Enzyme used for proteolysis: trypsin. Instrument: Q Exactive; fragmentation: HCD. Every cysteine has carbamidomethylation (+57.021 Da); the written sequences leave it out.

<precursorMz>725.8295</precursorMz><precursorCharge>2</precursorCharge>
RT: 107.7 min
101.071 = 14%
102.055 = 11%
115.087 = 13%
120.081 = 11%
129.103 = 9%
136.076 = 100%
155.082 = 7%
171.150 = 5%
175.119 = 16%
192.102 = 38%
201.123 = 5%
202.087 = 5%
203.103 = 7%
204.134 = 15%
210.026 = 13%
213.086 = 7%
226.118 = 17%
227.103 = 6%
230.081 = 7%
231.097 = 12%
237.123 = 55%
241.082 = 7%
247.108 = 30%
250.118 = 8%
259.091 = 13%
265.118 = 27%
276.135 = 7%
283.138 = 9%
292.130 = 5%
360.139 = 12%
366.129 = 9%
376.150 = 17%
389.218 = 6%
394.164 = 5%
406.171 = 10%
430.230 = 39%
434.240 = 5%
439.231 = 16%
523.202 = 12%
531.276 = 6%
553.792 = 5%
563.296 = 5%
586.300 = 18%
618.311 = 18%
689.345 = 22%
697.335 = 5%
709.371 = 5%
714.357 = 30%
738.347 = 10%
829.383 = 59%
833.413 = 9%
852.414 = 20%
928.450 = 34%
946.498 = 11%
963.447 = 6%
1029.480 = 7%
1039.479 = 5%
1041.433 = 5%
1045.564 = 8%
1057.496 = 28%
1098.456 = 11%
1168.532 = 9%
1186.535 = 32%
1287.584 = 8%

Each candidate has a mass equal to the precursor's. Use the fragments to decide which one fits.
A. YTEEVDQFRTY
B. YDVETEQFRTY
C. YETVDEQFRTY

YTEEVDQFRTY, option A. Matched b and y fragment ions: 12 for A, 5 for B and 7 for C.

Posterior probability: 99%
Explained peaks: imm. Q (101.071), imm. E (102.055), imm. F (120.081), imm. Y (136.076), int. TE-28 (203.103), int. TE-18 (213.086), int. TE (231.097), a2 (237.123), int. EE-18 (241.082), b2-18 (247.108), int. EE (259.091), b2 (265.118), int. QF (276.135), int. TEE (360.139), b3-18 (376.150), b3 (394.164), y3 (439.231), b4 (523.202), y4 (586.300), y5-17 (697.335), y5 (714.357), y6 (829.383), y7 (928.450), y8-18 (1039.479), y8 (1057.496), b9 (1168.532), y9 (1186.535), y10 (1287.584)